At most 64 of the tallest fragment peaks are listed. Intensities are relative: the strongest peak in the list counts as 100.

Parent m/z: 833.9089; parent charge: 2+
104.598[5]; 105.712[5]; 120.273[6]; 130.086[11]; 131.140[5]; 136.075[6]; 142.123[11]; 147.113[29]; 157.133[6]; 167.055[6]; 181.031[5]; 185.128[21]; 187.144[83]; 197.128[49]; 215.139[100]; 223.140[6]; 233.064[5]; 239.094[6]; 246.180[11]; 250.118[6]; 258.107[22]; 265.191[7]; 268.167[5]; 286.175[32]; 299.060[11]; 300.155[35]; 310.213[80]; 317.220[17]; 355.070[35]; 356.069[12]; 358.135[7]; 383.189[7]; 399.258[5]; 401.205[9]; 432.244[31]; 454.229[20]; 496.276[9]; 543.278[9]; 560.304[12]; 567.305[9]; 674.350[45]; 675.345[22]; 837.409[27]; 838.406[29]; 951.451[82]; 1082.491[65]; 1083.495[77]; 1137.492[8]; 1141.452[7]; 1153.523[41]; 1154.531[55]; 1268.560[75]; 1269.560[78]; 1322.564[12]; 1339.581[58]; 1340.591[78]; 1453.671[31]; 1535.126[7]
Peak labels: {"y1 +K": 147.113, "y2 +V": 246.180, "y3 +A": 317.220, "y4 +D": 432.244, "y5 +Q": 560.304, "y6 +N": 674.350, "y7 +Y": 837.409, "y8 +N": 951.451, "y9 +M": 1082.491, "y10 +A": 1153.523, "y11 +D": 1268.560, "y12 +A": 1339.581, "b2 +LT": 215.139, "b4 +IA": 399.258, "y1-NH3": 130.086, "y5-NH3": 543.278, "y12-NH3": 1322.564, "b2-H2O": 197.128, "b3-H2O": 310.213, "b5-H2O": 496.276, "b6-H2O": 567.305, "a2": 187.144, "int(IA-CO)": 157.133, "int(IA)": 185.128, "int(ADA)": 258.107, "int(TIA-H2O)": 268.167, "int(TIA)": 286.175, "int(IAD)": 300.155, "int(NQD)": 358.135, "int(TIAD)": 401.205, "imm(Y)": 136.075, "y9 iso1": 1083.495, "y10 iso1": 1154.531, "y11 iso1": 1269.560, "y12 iso1": 1340.591}
ID: LTIADAMNYNQDAVK
Estimated confidence: near certain, 99%
Close rivals: none found
Molecular formula: C71H115N19O25S | Precursor error: +0.0 ppm | Matched intensity: 83% | From protein: Carbon starvation protein, CstA (cstA, Q182U0) | Location: 341-355 | Species: Clostridioides difficile | Order not fixed by the main ion series: L1-T2

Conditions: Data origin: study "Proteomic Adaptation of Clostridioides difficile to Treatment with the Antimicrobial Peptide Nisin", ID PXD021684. Organism of origin: Clostridioides difficile 630. Sample conditions: strain: 630Δerm; genotype: wild type; material: cells; medium: brain heart infusion; treatment: none (control, before nisin); time: 0 min; extract: membrane fraction; method: Q Exactive, top10 DDA. The digest was prepared with trypsin. The peptide ions were fragmented by HCD.